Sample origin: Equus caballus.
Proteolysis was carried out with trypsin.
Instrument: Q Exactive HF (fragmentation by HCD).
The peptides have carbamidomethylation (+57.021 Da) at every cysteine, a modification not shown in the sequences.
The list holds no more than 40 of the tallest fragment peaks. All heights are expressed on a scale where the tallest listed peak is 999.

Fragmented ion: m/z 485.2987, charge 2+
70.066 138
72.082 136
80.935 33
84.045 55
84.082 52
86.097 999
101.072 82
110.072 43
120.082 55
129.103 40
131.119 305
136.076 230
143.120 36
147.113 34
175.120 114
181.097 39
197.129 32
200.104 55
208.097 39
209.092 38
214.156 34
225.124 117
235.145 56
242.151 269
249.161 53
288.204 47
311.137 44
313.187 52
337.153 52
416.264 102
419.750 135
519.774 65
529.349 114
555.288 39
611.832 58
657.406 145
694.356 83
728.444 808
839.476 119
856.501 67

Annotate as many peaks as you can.
175.12 [y1 +R], 288.20 [y2 +I], 416.26 [y3 +Q], 529.35 [y4 +I], 657.41 [y5 +Q], 728.44 [y6 +A], 856.50 [y7 +Q], 242.15 [b2 +LQ], 313.19 [b3 +A], 839.48 [y7-17], 225.12 [b2-17], 214.16 [a2], 200.10 [internal-QA], 84.05 [imm(Q-17)], 86.10 [imm(L/I)], 101.07 [imm(Q)]

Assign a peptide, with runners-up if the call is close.
LQAQIQIR
Reliability: confident, 99%

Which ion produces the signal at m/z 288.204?
m/z 288.204 corresponds to y2, i.e. the last 2 residues (IR), charge 1+.

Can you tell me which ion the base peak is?
m/z 86.097 represents imm(L/I), namely the immonium ion of leucine or isoleucine.